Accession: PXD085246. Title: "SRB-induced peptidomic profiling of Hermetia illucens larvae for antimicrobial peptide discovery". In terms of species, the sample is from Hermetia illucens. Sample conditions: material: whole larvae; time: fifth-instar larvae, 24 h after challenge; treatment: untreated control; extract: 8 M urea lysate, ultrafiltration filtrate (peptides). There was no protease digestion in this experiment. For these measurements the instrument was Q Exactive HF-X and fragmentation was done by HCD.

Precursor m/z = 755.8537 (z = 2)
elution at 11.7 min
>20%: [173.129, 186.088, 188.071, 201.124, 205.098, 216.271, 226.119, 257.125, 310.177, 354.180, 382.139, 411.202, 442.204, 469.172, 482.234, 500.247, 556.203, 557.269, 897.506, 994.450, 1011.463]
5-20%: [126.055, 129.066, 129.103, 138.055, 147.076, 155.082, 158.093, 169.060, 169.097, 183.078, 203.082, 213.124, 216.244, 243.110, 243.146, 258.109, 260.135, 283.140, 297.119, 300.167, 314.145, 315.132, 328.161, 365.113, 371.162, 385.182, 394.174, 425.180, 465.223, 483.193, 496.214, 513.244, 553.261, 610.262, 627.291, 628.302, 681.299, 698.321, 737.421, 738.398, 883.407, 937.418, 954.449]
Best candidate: NAGQAGQAGQAGPAGQAG
Match probability: 99%
PTMs: none; Cleavages seen: 10 of 17; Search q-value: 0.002; From protein: Uncharacterized protein (HERILL_LOCUS3987, A0A7R8YPZ6); Protein positions: 195-212; Species: Hermetia illucens; Measured neutral mass: 1509.693 Da; Residues the ladder does not order: N1-A2, G6-Q7, G9-Q10, P13-Q16, A17-G18
Assigned peaks: 147.08 -> y2 | 500.25 -> y6 | 557.27 -> y7 | 628.30 -> y8 | 186.09 -> b2 | 243.11 -> b3 | 371.16 -> b4 | 442.20 -> b5 | 627.29 -> b7 | 698.32 -> b8 | 883.41 -> b10 | 954.45 -> b11 | 1011.46 -> b12 | 129.07 -> y2-H2O | 257.13 -> y3-H2O | 258.11 -> y3-NH3 | 314.15 -> y4-H2O | 315.13 -> y4-NH3 | 169.06 -> b2-NH3 | 425.18 -> b5-NH3 | 610.26 -> b7-NH3 | 681.30 -> b8-NH3 | 937.42 -> b11-NH3 | 994.45 -> b12-NH3 | 158.09 -> a2 | 226.12 -> internal-AGP | 283.14 -> internal-GPAG | 328.16 -> internal-AGQA | 354.18 -> internal-QAGP | 385.18 -> internal-QAGQ